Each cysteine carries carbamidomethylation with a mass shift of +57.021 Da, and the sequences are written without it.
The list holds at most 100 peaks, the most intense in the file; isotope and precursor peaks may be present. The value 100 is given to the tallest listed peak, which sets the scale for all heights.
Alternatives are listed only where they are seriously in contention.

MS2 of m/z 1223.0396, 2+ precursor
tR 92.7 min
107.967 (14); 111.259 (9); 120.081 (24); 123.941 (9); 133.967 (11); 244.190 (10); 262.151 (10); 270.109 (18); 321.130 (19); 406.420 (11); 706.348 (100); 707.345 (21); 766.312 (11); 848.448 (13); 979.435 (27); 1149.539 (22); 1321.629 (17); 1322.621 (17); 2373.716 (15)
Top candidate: GEFPGDYGWDTAGLSADPESFAR
Reliability: 60%
Observed mass: 2444.065 Da
Fragment assignments: 706.348: y6, 979.435: y9, 1149.539: y11, 1321.629: y13, 766.312: b7, 270.109: int(PGD), 120.081: Imm-F, 1322.621: y13 isotope

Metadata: The study's record names Physcomitrium patens and Arabidopsis thaliana. The protease here was trypsin. Mass spectrometer: Q Exactive.